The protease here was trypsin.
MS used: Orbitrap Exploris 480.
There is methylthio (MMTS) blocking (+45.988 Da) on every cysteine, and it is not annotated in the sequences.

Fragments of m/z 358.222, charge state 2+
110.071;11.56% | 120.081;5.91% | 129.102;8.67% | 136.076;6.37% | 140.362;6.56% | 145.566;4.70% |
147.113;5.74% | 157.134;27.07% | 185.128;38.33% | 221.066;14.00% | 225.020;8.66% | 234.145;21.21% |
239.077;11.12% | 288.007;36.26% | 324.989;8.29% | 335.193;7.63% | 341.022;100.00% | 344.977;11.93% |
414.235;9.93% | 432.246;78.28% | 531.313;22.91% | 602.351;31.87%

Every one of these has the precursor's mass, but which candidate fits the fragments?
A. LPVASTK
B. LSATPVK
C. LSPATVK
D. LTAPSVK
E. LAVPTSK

Answer E: LAVPTSK. Matched b and y ions per candidate: 3 for A, 2 for B, 2 for C, 2 for D and 7 for E.

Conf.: very strong
Interpreted peaks: 432.246 y(4), 185.128 b(2), 602.351 y(6), 157.134 a(2), 531.313 y(5), 234.145 y(2), 414.235 y(4)-18, 129.102 y(1)-18, 335.193 y(3), 147.113 y(1)